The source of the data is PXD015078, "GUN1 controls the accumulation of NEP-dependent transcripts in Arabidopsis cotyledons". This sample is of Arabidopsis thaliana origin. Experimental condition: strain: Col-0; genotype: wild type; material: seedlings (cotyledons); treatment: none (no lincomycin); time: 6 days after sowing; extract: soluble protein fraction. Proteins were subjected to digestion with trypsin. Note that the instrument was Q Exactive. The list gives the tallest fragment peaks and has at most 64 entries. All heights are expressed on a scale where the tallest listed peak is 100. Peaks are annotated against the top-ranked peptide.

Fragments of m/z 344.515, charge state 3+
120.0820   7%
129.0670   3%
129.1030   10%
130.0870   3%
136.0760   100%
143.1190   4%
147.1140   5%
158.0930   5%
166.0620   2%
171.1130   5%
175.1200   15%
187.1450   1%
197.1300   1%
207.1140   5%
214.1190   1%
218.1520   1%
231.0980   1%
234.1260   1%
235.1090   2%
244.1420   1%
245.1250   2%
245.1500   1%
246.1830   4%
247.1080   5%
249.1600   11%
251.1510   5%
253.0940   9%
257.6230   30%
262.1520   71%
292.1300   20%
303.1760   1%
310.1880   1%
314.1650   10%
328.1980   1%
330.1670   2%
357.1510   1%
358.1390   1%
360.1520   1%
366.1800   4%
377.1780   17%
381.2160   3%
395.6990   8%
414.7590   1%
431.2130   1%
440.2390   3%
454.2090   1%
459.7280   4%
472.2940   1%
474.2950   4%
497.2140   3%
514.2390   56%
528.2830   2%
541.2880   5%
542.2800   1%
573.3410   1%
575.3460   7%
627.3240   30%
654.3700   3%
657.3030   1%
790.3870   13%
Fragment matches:
y1 175.12
y2 262.15
y3 377.18
y4 514.24
y4²⁺ 257.62
y5 627.32
y5²⁺ 314.17
y6 790.39
y6²⁺ 395.70
y7²⁺ 431.21
y8²⁺ 459.73
b2 171.11
y1-NH3 158.09
y2-H2O 244.14
y2-NH3 245.13
y3-NH3 360.15
y4-NH3 497.21
a2 143.12
int(GA) 129.07
int(AY-CO) 207.11
int(AY) 235.11
int(IH) 251.15
int(HD) 253.09
int(GAY) 292.13
int(IHD) 366.18
imm(Y) 136.08
Rank 1: IGAYIHDSR
Reliability: 99%
PTMs: none
Elemental formula: C45H70N14O14
Intensity explained: 82%
Measured neutral mass: 1030.523 Da
Order not fixed by the main ion series: none